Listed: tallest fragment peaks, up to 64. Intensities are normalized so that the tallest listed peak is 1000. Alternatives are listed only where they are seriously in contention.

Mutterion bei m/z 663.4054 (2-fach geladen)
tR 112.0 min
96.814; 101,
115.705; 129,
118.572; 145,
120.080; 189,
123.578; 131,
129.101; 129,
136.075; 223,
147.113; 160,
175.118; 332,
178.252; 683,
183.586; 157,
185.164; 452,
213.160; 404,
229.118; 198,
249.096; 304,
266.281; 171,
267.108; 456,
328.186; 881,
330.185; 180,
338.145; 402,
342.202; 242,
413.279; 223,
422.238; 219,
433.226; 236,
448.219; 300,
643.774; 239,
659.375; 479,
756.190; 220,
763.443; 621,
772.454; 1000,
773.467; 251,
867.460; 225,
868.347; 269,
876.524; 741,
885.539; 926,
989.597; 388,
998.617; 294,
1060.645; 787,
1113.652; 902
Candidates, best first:
- VLDILLELLER	99%
Formula: C61H108N14O18 | Theoretical neutral mass: 1324.7966 Da | Intensity explained: 44% | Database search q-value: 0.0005 | Neutral mass: 1324.796 Da | Order not shown by the fragments: V1-L2, E7-E10
Matched peaks:
96.814; 101 = ?,
115.705; 129 = ?,
118.572; 145 = ?,
120.080; 189 = ?,
123.578; 131 = ?,
129.101; 129 = ?,
136.075; 223 = ?,
147.113; 160 = ?,
175.118; 332 = y1,
178.252; 683 = ?,
183.586; 157 = ?,
185.164; 452 = a2,
213.160; 404 = b2,
229.118; 198 = int LD,
249.096; 304 = ?,
266.281; 171 = ?,
267.108; 456 = ?,
328.186; 881 = b3,
330.185; 180 = y5^2,
338.145; 402 = ?,
342.202; 242 = int LDI,
413.279; 223 = ?,
422.238; 219 = ?,
433.226; 236 = ?,
448.219; 300 = ?,
643.774; 239 = ?,
659.375; 479 = y5,
756.190; 220 = ?,
763.443; 621 = ?,
772.454; 1000 = y6,
773.467; 251 = ?,
867.460; 225 = ?,
868.347; 269 = ?,
876.524; 741 = ?,
885.539; 926 = y7,
989.597; 388 = ?,
998.617; 294 = y8,
1060.645; 787 = ?,
1113.652; 902 = y9

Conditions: Experimental condition: organism: Saccharomyces cerevisiae. Proteins were proteolysed with trypsin. Fragmentation by HCD.